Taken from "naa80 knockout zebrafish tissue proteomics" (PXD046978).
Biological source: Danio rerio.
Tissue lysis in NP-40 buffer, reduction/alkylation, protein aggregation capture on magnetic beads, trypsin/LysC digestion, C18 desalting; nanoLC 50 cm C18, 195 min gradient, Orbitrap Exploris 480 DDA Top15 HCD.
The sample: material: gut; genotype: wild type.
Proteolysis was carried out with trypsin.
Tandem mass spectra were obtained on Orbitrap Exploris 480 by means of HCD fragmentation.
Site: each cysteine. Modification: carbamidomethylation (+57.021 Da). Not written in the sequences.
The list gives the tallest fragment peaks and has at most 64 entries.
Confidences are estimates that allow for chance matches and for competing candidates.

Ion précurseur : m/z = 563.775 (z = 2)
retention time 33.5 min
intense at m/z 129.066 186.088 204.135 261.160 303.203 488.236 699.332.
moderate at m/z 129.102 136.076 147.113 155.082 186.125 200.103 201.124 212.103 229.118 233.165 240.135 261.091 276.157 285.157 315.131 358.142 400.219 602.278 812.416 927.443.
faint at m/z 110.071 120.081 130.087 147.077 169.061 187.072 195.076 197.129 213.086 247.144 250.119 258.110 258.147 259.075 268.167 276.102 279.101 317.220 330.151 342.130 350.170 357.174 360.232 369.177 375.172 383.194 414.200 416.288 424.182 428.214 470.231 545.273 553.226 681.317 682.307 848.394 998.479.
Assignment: GAADLPNPDEK
Confidence in the match: very high
Runners-up: none in contention
Chemical formula: C47H75N13O19
Matched intensity: 41%
Protein match: Uncharacterized protein LOC322379 precursor (tfpil, E7FAB1)
Precursor neutral mass: 1125.535 Da
Cleavage: one end was not made by the enzyme
Peak identities:
m/z 699.332: y_6
m/z 488.236: y_4
m/z 129.066: b_2
m/z 315.131: b_4
m/z 812.416: y_7
m/z 129.102: y_1-H2O
m/z 927.443: y_8
m/z 147.113: y_1
m/z 200.103: b_3
m/z 602.278: y_5
m/z 276.157: y_2
m/z 400.219: a_5
m/z 998.479: y_9
m/z 258.147: y_2-H2O
m/z 424.182: internal PNPD
m/z 342.130: internal PDE
m/z 553.226: internal PNPDE
m/z 428.214: b_5
m/z 130.087: y_1-NH3
m/z 350.170: y_6++
m/z 258.110: internal AAD
m/z 682.307: y_6-NH3
m/z 681.317: y_6-H2O